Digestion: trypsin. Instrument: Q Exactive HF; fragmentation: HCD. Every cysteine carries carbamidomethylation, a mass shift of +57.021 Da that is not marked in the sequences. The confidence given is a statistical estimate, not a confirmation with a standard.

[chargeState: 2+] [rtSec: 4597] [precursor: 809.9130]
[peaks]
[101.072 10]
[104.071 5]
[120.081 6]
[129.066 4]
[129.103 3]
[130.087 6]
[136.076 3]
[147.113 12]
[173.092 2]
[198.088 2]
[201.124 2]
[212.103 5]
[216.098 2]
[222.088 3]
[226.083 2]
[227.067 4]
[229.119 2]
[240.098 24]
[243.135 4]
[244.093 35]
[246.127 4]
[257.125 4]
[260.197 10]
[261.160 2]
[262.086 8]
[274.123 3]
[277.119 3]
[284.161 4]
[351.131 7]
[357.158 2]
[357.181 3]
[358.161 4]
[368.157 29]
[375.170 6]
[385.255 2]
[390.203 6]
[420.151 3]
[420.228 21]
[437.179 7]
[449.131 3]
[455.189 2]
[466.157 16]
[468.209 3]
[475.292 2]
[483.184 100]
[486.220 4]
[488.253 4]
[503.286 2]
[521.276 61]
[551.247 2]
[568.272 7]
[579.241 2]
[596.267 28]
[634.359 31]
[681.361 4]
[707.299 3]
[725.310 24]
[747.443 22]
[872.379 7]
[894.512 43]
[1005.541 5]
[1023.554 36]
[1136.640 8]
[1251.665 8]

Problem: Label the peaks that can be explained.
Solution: b4 483.184, y4 521.276, y7 894.512, y8 1023.554, int. QD 244.093, y5 634.359, b3 368.157, b5 596.267, b2 240.098, b6 725.310, y6 747.443, y3 420.228, b4-NH3 466.157, y1 147.113, y2 260.197, Imm-Q 101.072, y9 1136.640, int. TC 262.086, y10 1251.665, b3-NH3 351.131, b7 872.379, a5 568.272, int. ITC 375.170, int. LEF 390.203, y1-NH3 130.087, Imm-F 120.081, a2 212.103, y8-H2O 1005.541, y11-H2O 2+ 681.361, int. LE 243.135, int. DLE 358.161, int. CI-CO 246.127, int. QQ 257.125, int. LITC 488.253, int. QDLE 486.220, y1-H2O 129.103, b2-H2O 222.088, b6-H2O 707.299, int. CI 274.123, int. EF 277.119, int. LEFL 503.286, int. DL 229.119, int. ITC-H2O 357.158, int. FL 261.160, int. FLIT 475.292, int. DL-CO 201.124, b5-NH3 579.241, a4 455.189, int. QD-CO 216.098

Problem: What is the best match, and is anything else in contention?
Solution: (pyro)-QQQDLEFLITCIK
Confidence in the match: 99%